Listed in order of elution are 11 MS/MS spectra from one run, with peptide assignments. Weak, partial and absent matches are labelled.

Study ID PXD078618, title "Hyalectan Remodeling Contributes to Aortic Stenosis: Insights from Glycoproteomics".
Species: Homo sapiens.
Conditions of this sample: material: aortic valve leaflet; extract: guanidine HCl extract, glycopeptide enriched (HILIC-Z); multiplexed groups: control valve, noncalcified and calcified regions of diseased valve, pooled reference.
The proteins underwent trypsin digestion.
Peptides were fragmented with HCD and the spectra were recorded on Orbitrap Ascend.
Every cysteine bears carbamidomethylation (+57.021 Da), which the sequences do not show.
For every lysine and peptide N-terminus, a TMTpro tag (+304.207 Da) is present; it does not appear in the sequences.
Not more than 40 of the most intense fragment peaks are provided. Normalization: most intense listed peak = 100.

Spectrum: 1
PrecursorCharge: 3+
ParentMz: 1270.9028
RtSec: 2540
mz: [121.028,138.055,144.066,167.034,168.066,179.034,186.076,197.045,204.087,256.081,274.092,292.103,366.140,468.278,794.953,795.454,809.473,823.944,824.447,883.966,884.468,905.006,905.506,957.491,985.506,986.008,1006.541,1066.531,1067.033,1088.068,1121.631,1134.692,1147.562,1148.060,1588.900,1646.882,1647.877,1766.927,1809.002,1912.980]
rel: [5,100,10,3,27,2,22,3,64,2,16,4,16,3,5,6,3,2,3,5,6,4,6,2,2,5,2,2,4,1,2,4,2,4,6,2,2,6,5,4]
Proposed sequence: none found
Measured neutral mass: 3809.687 Da

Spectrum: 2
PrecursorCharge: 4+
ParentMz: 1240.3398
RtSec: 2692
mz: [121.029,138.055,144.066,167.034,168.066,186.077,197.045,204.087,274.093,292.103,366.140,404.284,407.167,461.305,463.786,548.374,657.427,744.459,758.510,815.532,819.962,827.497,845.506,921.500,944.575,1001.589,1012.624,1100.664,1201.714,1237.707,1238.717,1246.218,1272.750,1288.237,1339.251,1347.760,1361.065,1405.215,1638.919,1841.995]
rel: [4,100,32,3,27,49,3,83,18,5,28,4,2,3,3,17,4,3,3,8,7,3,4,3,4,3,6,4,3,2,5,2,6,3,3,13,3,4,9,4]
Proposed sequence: not identified
Measured neutral mass: 4957.330 Da

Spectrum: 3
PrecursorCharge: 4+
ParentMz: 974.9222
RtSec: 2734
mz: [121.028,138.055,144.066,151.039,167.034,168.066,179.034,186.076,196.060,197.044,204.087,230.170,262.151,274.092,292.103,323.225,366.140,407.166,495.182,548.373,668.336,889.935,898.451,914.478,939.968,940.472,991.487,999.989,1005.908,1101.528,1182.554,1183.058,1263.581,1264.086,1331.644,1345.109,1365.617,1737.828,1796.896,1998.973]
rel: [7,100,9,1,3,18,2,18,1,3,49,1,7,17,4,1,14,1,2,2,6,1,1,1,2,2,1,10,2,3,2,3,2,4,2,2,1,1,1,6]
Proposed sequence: FENQTGFPPPDSR plus an N-glycan near 2101 Da; its composition is open, probable
Measured neutral mass: 3895.660 Da
Labelled peaks:
138.055 ox HexNAc fragment
204.087 ox HexNAc
186.076 ox HexNAc-H2O
168.066 ox HexNAc-2H2O
274.092 ox NeuAc-H2O
366.140 ox HexHexNAc
999.989 Y1++
144.066 ox HexNAc fragment
262.151 y2
668.336 y6
1998.973 Y1
1264.086 Y4++ 13C
292.103 ox NeuAc
1101.528 y10
1183.058 Y3++ 13C
1263.581 Y4++
1182.554 Y3++
898.451 Y0++

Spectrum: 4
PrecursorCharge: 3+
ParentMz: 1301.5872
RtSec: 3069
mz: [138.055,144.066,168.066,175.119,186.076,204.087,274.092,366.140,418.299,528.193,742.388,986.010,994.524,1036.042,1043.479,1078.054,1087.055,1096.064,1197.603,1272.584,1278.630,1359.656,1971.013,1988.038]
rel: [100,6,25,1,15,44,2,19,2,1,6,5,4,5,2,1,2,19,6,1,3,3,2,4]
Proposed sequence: LANLTQGEDQYYLR, glycosylated (about 1915 Da of glycan, composition uncertain), probable
Measured neutral mass: 3901.740 Da
Labelled peaks:
138.055 ox HexNAc fragment
204.087 ox HexNAc
168.066 ox HexNAc-2H2O
1096.064 Y1++
366.140 ox HexHexNAc
186.076 ox HexNAc-H2O
742.388 y5
1197.603 Y2++
144.066 ox HexNAc fragment
994.524 Y0++
1988.038 Y0
1278.630 Y3++
1359.656 Y4++
418.299 b1
1043.479 y8
1272.584 y10
528.193 ox Hex2HexNAc
175.119 y1

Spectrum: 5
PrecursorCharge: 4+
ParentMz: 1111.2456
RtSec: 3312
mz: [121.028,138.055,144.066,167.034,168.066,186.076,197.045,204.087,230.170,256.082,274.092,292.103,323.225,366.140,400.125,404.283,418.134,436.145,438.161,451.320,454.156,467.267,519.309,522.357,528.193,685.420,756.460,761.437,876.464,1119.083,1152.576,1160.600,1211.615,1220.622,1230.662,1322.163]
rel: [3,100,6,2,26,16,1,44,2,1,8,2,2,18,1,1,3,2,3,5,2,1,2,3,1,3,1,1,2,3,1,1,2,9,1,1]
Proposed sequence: VDLEDFEN(+2204.77)NTAYAK, probable
Calculated mass: 4440.9233 Da | Measured neutral mass: 4440.953 Da
Labelled peaks:
138.055 ox HexNAc fragment
204.087 ox HexNAc
168.066 ox HexNAc-2H2O
366.140 ox HexHexNAc
186.076 ox HexNAc-H2O
1220.622 Y1++
274.092 ox NeuAc-H2O
144.066 ox HexNAc fragment
451.320 y1
1119.083 Y0++
685.420 y3
522.357 y2
292.103 ox NeuAc
876.464 b5
519.309 b2
1322.163 Y2++
1152.576 b7
756.460 y4
761.437 b4
404.283 b1
528.193 ox Hex2HexNAc

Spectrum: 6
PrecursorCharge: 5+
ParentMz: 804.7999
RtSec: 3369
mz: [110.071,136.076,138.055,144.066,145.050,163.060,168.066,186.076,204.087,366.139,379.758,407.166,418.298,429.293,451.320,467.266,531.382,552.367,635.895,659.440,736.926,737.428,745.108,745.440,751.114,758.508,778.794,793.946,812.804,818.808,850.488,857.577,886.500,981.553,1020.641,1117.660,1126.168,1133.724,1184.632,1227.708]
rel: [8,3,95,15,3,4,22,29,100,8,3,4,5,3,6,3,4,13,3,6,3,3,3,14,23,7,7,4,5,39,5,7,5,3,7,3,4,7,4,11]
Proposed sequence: unknown
Measured neutral mass: 4018.963 Da

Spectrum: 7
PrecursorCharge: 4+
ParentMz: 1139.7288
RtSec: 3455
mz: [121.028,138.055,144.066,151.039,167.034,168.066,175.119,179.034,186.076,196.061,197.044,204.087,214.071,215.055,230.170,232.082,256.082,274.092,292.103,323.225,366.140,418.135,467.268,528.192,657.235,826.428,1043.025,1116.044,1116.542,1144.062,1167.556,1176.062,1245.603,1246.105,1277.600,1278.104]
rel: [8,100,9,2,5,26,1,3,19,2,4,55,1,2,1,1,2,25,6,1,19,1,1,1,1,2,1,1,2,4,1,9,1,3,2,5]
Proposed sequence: no confident match
Measured neutral mass: 4554.886 Da

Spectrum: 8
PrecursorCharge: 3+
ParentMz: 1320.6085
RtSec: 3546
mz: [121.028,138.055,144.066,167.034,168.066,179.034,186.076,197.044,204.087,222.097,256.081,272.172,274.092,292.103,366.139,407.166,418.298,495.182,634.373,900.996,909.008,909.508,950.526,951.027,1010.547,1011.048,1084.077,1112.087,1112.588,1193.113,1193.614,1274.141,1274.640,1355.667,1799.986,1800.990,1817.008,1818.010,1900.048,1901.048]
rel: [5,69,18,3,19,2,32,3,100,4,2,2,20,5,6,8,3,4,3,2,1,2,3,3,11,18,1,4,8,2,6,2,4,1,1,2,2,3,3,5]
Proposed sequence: ITDIENGSLANIPR plus an N-glycan near 2143 Da; its composition is open, probable
Measured neutral mass: 3958.804 Da
Labelled peaks:
204.087 ox HexNAc
138.055 ox HexNAc fragment
186.076 ox HexNAc-H2O
168.066 ox HexNAc-2H2O
1011.048 Y1++ 13C
144.066 ox HexNAc fragment
1010.547 Y1++
1112.588 Y2++ 13C
1193.614 Y3++ 13C
366.139 ox HexHexNAc
1274.640 Y4++ 13C
1112.087 Y2++
634.373 b3
1818.010 Y0 13C
418.298 b1
1817.008 Y0
1193.113 Y3++
272.172 y2
909.508 Y0++ 13C
1274.141 Y4++
909.008 Y0++

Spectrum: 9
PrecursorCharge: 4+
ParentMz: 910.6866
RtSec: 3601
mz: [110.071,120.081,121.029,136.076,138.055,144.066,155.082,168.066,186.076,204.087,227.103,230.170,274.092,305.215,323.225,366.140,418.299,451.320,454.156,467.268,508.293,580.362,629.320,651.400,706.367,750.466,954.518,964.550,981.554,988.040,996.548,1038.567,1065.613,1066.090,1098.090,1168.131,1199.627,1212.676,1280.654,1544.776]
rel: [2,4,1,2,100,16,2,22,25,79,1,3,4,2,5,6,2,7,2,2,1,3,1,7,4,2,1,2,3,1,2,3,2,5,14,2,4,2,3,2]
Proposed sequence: NM(+15.99)TLFSDLVAEK with an N-glycan of about 1648 Da, composition not settled, probable
Measured neutral mass: 3638.717 Da
Labelled peaks:
138.055 ox HexNAc fragment
204.087 ox HexNAc
186.076 ox HexNAc-H2O
168.066 ox HexNAc-2H2O
144.066 ox HexNAc fragment
1098.090 Y1++
451.320 y1
651.400 y3
366.140 ox HexHexNAc
120.081 Imm-F
1199.627 Y2++
580.362 y2
1280.654 Y3++
305.215 tag ion
1212.676 y8
996.548 Y0++
750.466 y4
1065.613 y7

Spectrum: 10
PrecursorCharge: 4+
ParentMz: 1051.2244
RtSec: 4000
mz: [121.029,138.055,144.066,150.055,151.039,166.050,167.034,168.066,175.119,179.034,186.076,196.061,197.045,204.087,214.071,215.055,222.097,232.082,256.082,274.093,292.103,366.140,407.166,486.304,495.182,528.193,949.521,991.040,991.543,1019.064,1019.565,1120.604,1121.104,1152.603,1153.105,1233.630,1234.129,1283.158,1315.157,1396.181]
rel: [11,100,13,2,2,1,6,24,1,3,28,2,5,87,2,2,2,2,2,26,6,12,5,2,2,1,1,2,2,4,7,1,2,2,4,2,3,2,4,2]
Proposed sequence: M(+15.99)IENGSLSFLPTLR plus an N-glycan near 2304 Da; its composition is open, probable
Measured neutral mass: 4200.868 Da
Labelled peaks:
138.055 ox HexNAc fragment
204.087 ox HexNAc
186.076 ox HexNAc-H2O
274.093 ox NeuAc-H2O
168.066 ox HexNAc-2H2O
144.066 ox HexNAc fragment
366.140 ox HexHexNAc
292.103 ox NeuAc
1234.129 Y3++ 13C
1152.603 b8
486.304 y4
1233.630 Y3++
528.193 ox Hex2HexNAc
175.119 y1
949.521 Y0++

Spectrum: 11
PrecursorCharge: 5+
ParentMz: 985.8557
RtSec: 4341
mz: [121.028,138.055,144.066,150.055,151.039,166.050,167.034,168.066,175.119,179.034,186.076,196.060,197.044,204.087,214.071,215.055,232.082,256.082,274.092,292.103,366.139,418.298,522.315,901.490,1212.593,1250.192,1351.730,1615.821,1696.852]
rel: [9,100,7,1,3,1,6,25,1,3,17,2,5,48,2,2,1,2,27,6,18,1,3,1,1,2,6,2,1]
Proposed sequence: unidentified
Measured neutral mass: 4924.242 Da